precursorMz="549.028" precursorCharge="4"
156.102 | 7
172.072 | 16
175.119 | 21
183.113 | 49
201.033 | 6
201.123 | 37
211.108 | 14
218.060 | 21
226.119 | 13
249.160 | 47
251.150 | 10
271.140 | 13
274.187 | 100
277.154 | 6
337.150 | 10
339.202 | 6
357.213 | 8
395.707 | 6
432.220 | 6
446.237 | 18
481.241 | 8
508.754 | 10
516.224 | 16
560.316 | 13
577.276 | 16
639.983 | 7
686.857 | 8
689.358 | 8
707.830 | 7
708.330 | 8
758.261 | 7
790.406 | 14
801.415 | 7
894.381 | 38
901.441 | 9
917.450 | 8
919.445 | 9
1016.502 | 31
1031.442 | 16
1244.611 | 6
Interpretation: YLGC[+57.0215]VDIKDLPETEKQER (near certain)
Elemental formula: C94H153N25O33S | Matched intensity: 31% | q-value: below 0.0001 | Source protein: 26S proteasome non-ATPase regulatory subunit 13 (psmd13, A0A8C4I254) | Position in protein: 181-198 | Organism: Dicentrarchus labrax | Residues the ladder does not order: Y1-L2, G3-I7, D9-L10, Q16-E17
Ions assigned:
* 175.119 = y1
* 432.220 = y3
* 560.316 = y4
* 689.358 = y5
* 790.406 = y6
* 395.707 = y6^2
* 919.445 = y7
* 1016.502 = y8
* 508.754 = y8^2
* 1244.611 = y10
* 686.857 = y11^2
* 277.154 = b2
* 901.441 = y7-18
* 249.160 = a2
* 357.213 = internal DIK

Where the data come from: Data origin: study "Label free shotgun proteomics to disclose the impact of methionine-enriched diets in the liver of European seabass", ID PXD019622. Taxonomy: Dicentrarchus labrax. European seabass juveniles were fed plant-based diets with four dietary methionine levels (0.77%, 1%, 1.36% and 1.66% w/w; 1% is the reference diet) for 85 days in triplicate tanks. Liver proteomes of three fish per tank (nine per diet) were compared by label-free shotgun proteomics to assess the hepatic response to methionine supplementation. Digestion protease: trypsin. Data were collected on Q Exactive.